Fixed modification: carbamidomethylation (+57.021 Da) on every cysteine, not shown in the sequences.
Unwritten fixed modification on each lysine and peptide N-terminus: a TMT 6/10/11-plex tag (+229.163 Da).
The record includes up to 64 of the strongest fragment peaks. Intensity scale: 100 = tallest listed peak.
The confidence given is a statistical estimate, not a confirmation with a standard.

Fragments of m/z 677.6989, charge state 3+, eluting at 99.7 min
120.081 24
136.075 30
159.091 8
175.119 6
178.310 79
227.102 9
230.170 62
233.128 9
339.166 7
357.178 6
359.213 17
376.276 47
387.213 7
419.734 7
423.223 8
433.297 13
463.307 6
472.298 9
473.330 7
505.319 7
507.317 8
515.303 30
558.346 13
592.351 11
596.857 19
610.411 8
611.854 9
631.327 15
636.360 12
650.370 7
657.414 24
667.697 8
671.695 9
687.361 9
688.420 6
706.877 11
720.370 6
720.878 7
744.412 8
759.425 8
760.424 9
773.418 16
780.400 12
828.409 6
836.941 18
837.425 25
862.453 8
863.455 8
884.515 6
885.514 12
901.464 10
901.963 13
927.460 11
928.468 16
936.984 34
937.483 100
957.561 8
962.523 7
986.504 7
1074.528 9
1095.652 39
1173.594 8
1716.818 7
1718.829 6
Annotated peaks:
| m/z | ion |
|---|---|
| 376.276 | y1 +K |
| 505.319 | y2 +E |
| 592.351 | y3 +S |
| 927.460 | y6 +PSE(+21.98) |
| 1074.528 | y7 +F |
| 1173.594 | y8 +V |
| 687.361 | y10^2 +TV |
| 780.400 | y11^2 +W |
| 836.941 | y12^2 +L |
| 359.213 | b1 +E |
| 472.298 | b2 +L |
| 759.425 | b4 +WT |
| 957.561 | b6 +VV |
| 671.695 | precursor-18^3 |
| 120.081 | F immonium |
| 159.091 | W immonium |
| 230.170 | tag ion |
Candidate: ELWTVVFPSESEK with a sodium ion in place of a proton (+21.982 Da); the site is not settled
Confidence in the match: fairly confident
Not ruled out: n/a

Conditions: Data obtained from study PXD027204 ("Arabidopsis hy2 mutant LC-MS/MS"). The sample analysed here came from Arabidopsis thaliana. Recorded for this sample: strain: Col-4; material: seedlings; genotype: wild type; medium: half-strength Murashige and Skoog, 1% sucrose, agar; fraction: 5. Protein digestion was performed with trypsin. For these measurements the instrument was Orbitrap Fusion Lumos and fragmentation was done by HCD.